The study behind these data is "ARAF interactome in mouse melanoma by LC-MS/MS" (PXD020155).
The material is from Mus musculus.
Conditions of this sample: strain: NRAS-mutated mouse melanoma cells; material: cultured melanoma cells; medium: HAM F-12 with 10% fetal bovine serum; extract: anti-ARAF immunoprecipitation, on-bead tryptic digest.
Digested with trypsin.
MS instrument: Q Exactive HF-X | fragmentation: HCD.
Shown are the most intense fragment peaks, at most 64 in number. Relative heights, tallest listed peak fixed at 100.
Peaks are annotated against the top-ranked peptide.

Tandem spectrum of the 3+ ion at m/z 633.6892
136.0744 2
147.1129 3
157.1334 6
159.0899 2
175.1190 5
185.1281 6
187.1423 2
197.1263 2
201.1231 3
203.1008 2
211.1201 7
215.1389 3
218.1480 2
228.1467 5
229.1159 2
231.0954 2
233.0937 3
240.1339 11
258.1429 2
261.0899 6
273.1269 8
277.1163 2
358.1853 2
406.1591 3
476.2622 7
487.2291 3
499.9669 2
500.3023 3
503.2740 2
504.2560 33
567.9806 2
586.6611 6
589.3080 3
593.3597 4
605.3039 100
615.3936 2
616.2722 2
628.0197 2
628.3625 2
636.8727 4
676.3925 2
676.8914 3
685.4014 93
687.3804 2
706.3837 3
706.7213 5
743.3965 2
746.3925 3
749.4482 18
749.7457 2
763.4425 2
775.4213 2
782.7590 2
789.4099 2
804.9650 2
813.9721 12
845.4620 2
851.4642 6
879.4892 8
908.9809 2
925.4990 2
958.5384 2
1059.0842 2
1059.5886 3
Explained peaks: 175.1190 y1, 593.3597 y10++, 636.8727 y11++, 685.4014 y12++, 749.4482 y13++, 499.9669 y13+++, 813.9721 y14++, 879.4892 y15++, 586.6611 y15+++, 273.1269 b2, 746.3925 y6-NH3, 845.4620 y7-NH3, 958.5384 y8-NH3, 628.3625 y11-NH3++, 676.3925 y12-H2O++, 676.8914 y12-NH3++, 804.9650 y14-H2O++, 628.0197 parent-NH3+++, 500.3023 y13+++ iso1
Suggested sequence: [Acetyl]-VMEKPSPLLVGREFVR 0.90
Modifications: acetylation on the N-terminus | Calculated mass: 1898.0448 Da | Explained intensity: 40% | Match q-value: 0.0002 | Order not shown by the fragments: P7-V15